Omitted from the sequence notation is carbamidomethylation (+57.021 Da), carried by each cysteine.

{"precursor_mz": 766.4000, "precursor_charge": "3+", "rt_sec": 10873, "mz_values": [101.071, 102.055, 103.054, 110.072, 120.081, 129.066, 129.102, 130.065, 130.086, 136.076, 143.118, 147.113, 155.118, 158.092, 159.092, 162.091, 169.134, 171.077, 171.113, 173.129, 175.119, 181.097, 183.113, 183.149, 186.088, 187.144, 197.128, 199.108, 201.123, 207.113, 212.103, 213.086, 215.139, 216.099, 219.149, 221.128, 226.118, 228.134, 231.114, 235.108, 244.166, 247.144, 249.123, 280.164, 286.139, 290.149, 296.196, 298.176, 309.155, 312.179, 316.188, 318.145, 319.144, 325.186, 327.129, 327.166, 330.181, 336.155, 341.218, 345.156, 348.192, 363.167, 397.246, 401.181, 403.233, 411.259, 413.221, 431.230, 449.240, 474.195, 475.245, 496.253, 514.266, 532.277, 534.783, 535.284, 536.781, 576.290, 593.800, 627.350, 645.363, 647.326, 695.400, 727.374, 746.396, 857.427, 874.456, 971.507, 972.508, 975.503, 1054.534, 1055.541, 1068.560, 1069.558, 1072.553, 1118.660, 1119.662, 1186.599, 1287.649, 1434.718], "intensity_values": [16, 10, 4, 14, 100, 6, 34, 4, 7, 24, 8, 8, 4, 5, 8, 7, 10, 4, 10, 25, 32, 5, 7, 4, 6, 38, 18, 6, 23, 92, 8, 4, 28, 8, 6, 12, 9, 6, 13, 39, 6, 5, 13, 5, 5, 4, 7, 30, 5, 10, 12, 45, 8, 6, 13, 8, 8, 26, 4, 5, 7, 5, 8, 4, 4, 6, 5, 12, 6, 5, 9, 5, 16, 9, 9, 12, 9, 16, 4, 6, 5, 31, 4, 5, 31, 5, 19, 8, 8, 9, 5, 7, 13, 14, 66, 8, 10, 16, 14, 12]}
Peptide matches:
* SFTLTITVFTNPTQVATYHR	0.99
PTMs: none; Molecular formula: C105H161N27O31; Calculated monoisotopic mass: 2296.1852 Da; Backbone bonds with an ion: 15 of 19; Protein match: Runt-related transcription factor 3 (RUNX3, Q13761)
Peak labels:
y1 +R 175.119
y2 +H 312.179
y3 +Y 475.245
y4 +T 576.290
y5 +A 647.326
y6 +V 746.396
y7 +Q 874.456
y8 +T 975.503
y9 +P 1072.553
y9++ 536.781
y10 +N 1186.599
y10++ 593.800
y11 +T 1287.649
y12 +F 1434.718
b2 +SF 235.108
b3 +T 336.155
b4 +L 449.240
y1-NH3 158.092
y7-NH3 857.427
y9-H2O 1054.534
y9-NH3 1055.541
b3-H2O 318.145
b4-H2O 431.230
b5-H2O 532.277
b6-H2O 645.363
a2 207.113
int(VA-CO) 143.118
int(VA) 171.113
int(TV-CO) 173.129
int(PT-H2O) 181.097
int(TV-H2O) 183.113
int(TL-CO) 187.144
int(TL-H2O) 197.128
int(PT) 199.108
int(TV) 201.123
int(NP) 212.103
int(TL) 215.139
int(TN) 216.099
int(VF-CO) 219.149
int(FT-CO) 221.128
int(QV) 228.134
int(FT-H2O) 231.114
int(VF) 247.144
int(FT) 249.123
int(TLT-H2O) 298.176
int(PTQ-H2O) 309.155
int(TLT) 316.188
int(PTQ) 327.166
int(TVF-H2O) 330.181
int(FTN-H2O) 345.156
int(TVF) 348.192
int(FTN) 363.167
Imm-Q 101.071
Imm-H 110.072
Imm-F 120.081
Imm-Y 136.076

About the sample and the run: The biological source of the sample is Homo sapiens. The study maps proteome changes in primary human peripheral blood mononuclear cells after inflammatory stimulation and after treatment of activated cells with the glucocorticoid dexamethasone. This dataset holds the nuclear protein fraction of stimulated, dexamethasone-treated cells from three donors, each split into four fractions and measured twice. Experimental condition: material: peripheral blood mononuclear cells; treatment: inflammatory stimulation plus dexamethasone; extract: nuclear proteins; method: Q Exactive LC-MS/MS. The proteins had been digested by trypsin. MS2 fragmentation method: HCD.